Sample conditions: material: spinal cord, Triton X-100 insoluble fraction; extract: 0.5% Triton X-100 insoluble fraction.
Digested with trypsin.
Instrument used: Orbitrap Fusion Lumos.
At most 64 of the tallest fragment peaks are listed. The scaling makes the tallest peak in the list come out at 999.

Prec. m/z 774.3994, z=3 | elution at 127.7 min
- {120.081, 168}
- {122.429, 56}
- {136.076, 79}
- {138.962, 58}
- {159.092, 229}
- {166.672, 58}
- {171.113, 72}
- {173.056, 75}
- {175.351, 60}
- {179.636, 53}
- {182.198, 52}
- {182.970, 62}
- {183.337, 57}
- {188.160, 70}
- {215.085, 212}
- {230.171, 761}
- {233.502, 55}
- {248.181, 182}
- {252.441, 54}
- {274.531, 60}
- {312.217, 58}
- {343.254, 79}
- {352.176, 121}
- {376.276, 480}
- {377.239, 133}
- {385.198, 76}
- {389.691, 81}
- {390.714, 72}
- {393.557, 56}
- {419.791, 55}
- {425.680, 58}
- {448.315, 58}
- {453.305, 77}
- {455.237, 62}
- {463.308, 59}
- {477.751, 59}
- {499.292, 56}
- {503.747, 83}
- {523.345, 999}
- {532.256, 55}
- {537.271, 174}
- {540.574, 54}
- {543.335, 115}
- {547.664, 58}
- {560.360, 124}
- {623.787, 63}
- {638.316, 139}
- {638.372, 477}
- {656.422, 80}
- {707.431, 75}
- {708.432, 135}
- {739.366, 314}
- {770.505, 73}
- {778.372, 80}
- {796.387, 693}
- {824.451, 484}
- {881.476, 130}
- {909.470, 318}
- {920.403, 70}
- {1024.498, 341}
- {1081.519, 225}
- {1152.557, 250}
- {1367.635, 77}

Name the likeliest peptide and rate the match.
1) [+229.1629]-FC[+57.0215]TTGIDGAMTIWDFK[+229.1629] - 99%

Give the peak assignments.
120.081 -> Imm-F, 159.092 -> Imm-W, 171.113 -> int(GI), 173.056 -> int(DG), 230.171 -> tag ion, 376.276 -> y1, 377.239 -> b1, 523.345 -> y2, 532.256 -> int(MTIW), 537.271 -> b2, 638.316 -> b3, 638.372 -> y3, 739.366 -> b4, 778.372 -> b5-H2O, 796.387 -> b5, 824.451 -> y4, 881.476 -> a6, 909.470 -> b6, 1024.498 -> b7, 1081.519 -> b8, 1152.557 -> b9

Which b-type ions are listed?
b1, b2, b3, b4, b5, b6, b7, b8 and b9.

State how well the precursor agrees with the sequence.
The theoretical value, m/z 774.3952, yields a relative error of +5.4 ppm.